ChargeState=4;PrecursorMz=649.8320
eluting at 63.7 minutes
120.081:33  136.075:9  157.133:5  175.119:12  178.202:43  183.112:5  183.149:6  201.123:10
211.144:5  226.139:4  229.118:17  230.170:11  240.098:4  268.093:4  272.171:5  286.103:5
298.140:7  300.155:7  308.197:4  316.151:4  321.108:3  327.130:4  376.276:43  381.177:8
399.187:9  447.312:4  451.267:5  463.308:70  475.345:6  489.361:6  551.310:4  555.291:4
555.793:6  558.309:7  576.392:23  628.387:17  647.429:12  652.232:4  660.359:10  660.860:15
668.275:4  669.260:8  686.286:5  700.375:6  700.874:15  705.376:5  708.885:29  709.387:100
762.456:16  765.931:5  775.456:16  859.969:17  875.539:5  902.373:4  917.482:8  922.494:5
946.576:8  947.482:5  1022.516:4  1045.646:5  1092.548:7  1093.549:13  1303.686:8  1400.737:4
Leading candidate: QQNSNGGFSSTQDTVVALDALSK[+229.1629] 0.90
PTMs: a TMT 6/10/11-plex tag on K23; Monoisotopic mass: 2595.2979 Da; Share of listed intensity explained: 35%; Order not fixed by the main ion series: Q1-G7, F8-V15
Matched peaks:
120.081  imm(F)
230.170  intact tag
240.098  b2-NH3
298.140  internal-DTV-H2O
300.155  internal-ALD
316.151  internal-DTV
376.276  y1
463.308  y2
576.392  y3
647.429  y4
668.275  b7-H2O
669.260  b7-NH3
686.286  b7
762.456  y5
875.539  y6
902.373  b9-H2O
946.576  y7
1045.646  y8

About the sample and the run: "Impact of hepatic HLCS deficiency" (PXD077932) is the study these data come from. The sample originates from Mus musculus. Study of how liver-specific loss of the biotin ligase Hlcs, which removes all biotin-dependent carboxylation, changes the liver proteome. Livers of 24 h fasted Hlcs floxed mice injected with eGFP (control) or iCre virus were pooled in one TMT 10-plex set and fractionated into 24 fractions. The sample: run type: fraction series; material: liver; genotype: Hlcs floxed; time: 24 h fasted; tmt mix: eGFP-injected control and iCre-injected Hlcs liver knockout; fraction: 16. The proteins had been digested by trypsin. How were the spectra acquired? On Orbitrap Fusion Lumos, using HCD.